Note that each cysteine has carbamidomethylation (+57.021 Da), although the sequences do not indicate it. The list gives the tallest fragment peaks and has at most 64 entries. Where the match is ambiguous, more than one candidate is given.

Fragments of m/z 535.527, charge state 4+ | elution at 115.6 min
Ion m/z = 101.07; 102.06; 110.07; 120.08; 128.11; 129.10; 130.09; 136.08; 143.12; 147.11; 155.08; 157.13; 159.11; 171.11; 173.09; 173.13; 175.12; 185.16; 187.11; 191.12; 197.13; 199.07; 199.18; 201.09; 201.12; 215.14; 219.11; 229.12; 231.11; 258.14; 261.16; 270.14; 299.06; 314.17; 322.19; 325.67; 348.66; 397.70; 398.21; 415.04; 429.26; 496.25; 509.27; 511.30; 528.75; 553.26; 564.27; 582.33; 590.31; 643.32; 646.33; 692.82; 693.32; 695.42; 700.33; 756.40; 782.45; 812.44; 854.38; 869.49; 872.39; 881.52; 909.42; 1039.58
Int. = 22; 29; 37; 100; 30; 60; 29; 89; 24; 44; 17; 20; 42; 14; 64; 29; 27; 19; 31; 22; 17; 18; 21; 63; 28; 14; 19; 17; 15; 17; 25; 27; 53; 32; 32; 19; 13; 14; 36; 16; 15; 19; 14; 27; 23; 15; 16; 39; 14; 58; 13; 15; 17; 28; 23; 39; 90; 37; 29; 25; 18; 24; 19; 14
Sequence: LTHQM(+15.99)SASVESAVSLALHNK
Posterior probability: 0.98
PTMs: oxidation on M5; Calculated monoisotopic mass: 2138.0790 Da; Backbone bonds with an ion: 11 of 19; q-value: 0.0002; Precursor neutral mass: 2138.079 Da
Peak assignments:
* 101.07 = immonium Q
* 102.06 = immonium E
* 110.07 = immonium H
* 129.10 = y1-18
* 130.09 = y1-17
* 147.11 = y1
* 197.13 = b2-18
* 215.14 = b2
* 258.14 = internal ASV
* 261.16 = y2
* 322.19 = internal ALH
* 348.66 = b6-18^2
* 398.21 = y3
* 511.30 = y4
* 582.33 = y5
* 695.42 = y6
* 782.45 = y7
* 854.38 = b8-18
* 872.39 = b8
* 881.52 = y8
* 1039.58 = y10

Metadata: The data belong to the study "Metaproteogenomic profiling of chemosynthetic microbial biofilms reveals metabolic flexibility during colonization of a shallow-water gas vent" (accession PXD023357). The sample: organism: microbial mat metagenome (Epsilon- and Gammaproteobacteria); material: filamentous microbial biofilm; setting: shallow-water marine gas vent, about 3 m depth; extract: total protein, Laemmli buffer and urea, in-gel trypsin digest; method: label-free nanoLC-MS/MS, C18, Q Exactive HF, data-dependent acquisition. Cleavage enzyme: trypsin.